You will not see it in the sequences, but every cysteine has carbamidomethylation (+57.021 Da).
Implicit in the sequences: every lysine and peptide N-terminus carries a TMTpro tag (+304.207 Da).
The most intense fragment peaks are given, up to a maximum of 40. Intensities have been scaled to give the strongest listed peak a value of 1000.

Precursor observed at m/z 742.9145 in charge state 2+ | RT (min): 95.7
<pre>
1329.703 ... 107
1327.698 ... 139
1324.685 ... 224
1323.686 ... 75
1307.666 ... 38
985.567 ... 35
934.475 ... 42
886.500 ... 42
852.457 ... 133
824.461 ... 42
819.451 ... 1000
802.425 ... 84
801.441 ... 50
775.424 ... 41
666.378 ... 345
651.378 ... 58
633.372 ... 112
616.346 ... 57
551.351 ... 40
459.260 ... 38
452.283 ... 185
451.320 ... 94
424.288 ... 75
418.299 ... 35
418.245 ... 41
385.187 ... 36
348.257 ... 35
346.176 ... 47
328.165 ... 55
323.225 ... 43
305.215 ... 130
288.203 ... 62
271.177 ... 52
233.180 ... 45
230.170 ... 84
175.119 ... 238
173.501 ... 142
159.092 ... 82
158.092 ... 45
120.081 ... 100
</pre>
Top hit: FVDWPTFLR (99%)
Calculated mass: 1483.8148 Da | From protein: PHD finger protein 24 (Phf24, A0A8I6GMB9) | Organism: Rattus norvegicus | Observed mass: 1483.814 Da | Order taken from the database: P5-F7
Ion assignments: 120.081 is immonium F, 158.092 is y1-17, 159.092 is immonium W, 175.119 is y1, 271.177 is y2-17, 288.203 is y2, 305.215 is whole tag, 328.165 is PTF-18 internal, 346.176 is PTF internal, 385.187 is WPT internal, 418.245 is y3-17, 424.288 is a1, 452.283 is b1, 459.260 is PTFL internal, 551.351 is b2, 616.346 is y5-17, 633.372 is y5, 666.378 is b3, 801.441 is y6-18, 802.425 is y6-17, 819.451 is y6, 824.461 is a4, 852.457 is b4, 934.475 is y7

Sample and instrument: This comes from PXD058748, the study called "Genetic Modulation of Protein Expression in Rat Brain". The analysed material came from Rattus norvegicus. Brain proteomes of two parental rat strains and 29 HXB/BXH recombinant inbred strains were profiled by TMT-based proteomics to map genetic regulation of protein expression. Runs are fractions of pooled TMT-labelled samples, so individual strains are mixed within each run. The sample: material: whole brain. The proteins were cleaved with trypsin. Spectra were acquired by HCD fragmentation; the instrument was Orbitrap Fusion.